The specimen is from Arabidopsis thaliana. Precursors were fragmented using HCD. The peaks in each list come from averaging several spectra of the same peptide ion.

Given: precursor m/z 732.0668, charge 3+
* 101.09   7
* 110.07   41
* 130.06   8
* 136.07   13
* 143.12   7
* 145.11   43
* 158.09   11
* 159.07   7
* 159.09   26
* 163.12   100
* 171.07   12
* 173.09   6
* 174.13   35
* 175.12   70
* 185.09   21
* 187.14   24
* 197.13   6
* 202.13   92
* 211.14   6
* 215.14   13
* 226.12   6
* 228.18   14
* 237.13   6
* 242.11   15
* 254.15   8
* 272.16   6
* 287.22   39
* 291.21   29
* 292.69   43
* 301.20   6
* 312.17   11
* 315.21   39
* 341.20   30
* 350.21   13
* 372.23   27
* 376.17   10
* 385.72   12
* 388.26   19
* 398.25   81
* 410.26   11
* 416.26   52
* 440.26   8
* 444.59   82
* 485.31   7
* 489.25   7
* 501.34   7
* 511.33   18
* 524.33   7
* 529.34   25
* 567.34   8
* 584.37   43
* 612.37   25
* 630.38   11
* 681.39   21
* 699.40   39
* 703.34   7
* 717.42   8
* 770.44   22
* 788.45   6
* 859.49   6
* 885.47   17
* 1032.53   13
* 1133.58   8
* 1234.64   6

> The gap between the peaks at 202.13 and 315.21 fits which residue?
For a gap of 113.08, the match is leucine or isoleucine (L/I), with residue mass 113.08.

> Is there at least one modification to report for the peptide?
The answer is yes: an iTRAQ 4-plex tag on the N-terminus and an iTRAQ 4-plex tag on K15.

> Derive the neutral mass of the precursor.
Take the m/z, subtract 1.00728, multiply what remains by 3, and you get 2193.179 Da.

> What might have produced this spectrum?
(itraq4)-GITITSAATTTFWDK(itraq4)HR 99%

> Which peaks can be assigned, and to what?
110.07 immonium H | 145.11 intact tag | 158.09 y1-NH3 | 159.07 int. SA | 159.09 immonium W | 173.09 int. AT | 174.13 a1 | 175.12 y1 | 187.14 int. IT-CO | 197.13 int. IT-H2O | 202.13 b1 | 215.14 int. IT | 287.22 a2 | 292.69 y3++ | 312.17 y2 | 315.21 b2 | 388.26 a3 | 398.25 b3-H2O | 410.26 int. K(itraq4)H | 416.26 b3 | 501.34 a4 | 511.33 b4-H2O | 529.34 b4 | 567.34 y3-NH3 | 584.37 y3 | 612.37 b5-H2O | 630.38 b5 | 717.42 b6 | 770.44 b7-H2O | 788.45 b7 | 859.49 b8 | 885.47 y5 | 1032.53 y6 | 1133.58 y7 | 1234.64 y8

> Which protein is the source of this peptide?
Elongation factor G, chloroplastic (CPEFG, Q9SI75), residues 146 to 162.

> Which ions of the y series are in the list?
y1, y2, y3, y5, y6, y7 and y8.

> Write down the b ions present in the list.
b1, b2, b3, b4, b5, b6, b7 and b8.

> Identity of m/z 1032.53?
That peak, m/z 1032.53, is y6: the last 6 residues (FWDKHR), charge 1+.